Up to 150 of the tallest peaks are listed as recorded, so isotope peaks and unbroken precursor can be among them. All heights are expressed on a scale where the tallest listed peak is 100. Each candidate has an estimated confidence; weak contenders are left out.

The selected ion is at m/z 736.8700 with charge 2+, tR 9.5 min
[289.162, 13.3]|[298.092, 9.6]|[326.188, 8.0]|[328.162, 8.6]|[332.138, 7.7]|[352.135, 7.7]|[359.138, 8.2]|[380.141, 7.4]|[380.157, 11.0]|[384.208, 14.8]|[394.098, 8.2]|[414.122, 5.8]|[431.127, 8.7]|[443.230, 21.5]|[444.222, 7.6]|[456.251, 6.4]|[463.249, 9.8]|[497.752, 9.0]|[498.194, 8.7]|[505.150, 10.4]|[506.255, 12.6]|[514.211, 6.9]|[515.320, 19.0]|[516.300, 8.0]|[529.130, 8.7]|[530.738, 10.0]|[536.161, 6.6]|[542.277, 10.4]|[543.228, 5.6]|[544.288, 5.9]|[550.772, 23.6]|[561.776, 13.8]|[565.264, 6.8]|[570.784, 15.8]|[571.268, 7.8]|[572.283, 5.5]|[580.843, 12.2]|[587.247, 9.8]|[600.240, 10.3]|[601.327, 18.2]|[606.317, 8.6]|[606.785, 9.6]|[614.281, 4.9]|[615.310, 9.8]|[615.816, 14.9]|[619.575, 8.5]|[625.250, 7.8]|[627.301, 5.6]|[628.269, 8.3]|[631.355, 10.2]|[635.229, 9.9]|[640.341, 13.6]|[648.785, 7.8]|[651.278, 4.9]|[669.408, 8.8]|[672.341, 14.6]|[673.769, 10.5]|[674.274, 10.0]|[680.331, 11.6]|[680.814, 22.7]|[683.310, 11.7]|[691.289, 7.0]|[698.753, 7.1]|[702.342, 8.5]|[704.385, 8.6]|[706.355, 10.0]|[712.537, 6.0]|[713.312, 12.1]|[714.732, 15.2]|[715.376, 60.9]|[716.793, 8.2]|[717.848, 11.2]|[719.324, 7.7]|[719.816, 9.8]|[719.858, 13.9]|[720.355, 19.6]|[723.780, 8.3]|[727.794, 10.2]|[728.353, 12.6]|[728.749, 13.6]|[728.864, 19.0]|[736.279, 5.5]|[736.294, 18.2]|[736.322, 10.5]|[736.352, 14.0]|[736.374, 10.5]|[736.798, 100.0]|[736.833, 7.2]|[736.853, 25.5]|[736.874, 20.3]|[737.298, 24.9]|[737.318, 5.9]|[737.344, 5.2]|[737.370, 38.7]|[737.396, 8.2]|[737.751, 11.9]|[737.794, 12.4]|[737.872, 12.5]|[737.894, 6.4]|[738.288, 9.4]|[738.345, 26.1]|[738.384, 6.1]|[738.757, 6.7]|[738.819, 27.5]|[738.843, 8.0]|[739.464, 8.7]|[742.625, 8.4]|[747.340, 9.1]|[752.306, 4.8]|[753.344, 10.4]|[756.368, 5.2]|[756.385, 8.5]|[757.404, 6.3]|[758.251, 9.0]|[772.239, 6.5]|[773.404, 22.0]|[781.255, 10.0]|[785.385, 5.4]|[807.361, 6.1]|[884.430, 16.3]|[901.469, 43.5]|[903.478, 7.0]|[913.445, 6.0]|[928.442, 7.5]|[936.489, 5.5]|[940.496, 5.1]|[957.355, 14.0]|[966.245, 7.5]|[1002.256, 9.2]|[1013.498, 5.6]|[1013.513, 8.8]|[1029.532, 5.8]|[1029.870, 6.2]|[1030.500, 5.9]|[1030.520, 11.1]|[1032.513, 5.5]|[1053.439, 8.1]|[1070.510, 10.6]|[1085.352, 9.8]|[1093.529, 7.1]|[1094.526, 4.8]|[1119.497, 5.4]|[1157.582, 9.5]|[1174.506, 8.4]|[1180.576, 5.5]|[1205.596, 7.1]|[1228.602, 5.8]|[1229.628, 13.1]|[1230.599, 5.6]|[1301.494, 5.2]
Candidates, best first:
  LMAQQQQELQQK, fair
Precursor neutral mass: 1471.725 Da
What each peak is: 444.22 is b4, 506.26 is y8-H2O²⁺, 516.30 is y4, 544.29 is a5, 570.78 is y9-NH3²⁺, 572.28 is b5, 680.33 is y11²⁺, 683.31 is b6-NH3, 728.35 is precursor-NH3²⁺, 736.87 is precursor²⁺, 756.39 is y6-NH3, 773.40 is y6, 884.43 is y7-NH3, 901.47 is y7, 1029.53 is y8, 1070.51 is b9, 1157.58 is y9, 1180.58 is b10-H2O, 1228.60 is y10

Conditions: The sample: organism: Macaca fascicularis; material: sperm. The peptides come from proteins digested with trypsin. Which instrument? timsTOF Pro.